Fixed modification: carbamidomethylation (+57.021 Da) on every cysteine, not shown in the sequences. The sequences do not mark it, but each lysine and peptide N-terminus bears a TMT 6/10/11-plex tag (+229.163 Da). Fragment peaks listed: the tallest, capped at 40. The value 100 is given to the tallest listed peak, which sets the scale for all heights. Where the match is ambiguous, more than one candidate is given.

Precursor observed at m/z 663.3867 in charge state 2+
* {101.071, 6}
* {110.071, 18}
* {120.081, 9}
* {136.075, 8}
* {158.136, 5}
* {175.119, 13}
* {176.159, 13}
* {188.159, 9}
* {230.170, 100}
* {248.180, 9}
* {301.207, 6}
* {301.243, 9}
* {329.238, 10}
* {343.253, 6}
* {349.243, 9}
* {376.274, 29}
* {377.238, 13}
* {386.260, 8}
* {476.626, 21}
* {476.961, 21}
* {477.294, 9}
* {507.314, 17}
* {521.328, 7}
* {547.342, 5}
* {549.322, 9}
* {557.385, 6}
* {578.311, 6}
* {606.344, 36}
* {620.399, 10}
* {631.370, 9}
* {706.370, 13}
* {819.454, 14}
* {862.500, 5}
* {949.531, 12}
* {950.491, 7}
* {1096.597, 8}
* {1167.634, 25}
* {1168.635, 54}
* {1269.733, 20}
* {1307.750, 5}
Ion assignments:
376.274 → y_1 +K
507.314 → y_2 +M
620.399 → y_3 +L
862.500 → y_5 +NQ
949.531 → y_6 +S
377.238 → b_1 +F
578.311 → b_3 +SN
706.370 → b_4 +Q
819.454 → b_5 +L
950.491 → b_6 +M
349.243 → a_1
101.071 → immonium Q
120.081 → immonium F
230.170 → cleaved tag
Best match: FSNQLMK (99%)
PTMs: only the fixed ones | Molecular formula: C54[13C]8H102N12[15N]2O15S | Theoretical neutral mass: 1324.7579 Da | Precursor error: +0.7 ppm | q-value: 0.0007 | Precursor neutral mass: 1324.759 Da | Order not shown by the fragments: none

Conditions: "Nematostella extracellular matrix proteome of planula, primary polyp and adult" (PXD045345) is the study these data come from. The sample originates from Nematostella vectensis. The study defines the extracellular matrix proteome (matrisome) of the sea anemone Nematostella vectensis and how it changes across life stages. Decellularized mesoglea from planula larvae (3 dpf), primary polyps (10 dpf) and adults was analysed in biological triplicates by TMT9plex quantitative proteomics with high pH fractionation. Sample details: material: decellularized mesoglea (extracellular matrix). The digest was prepared with trypsin. Data acquired on Q Exactive.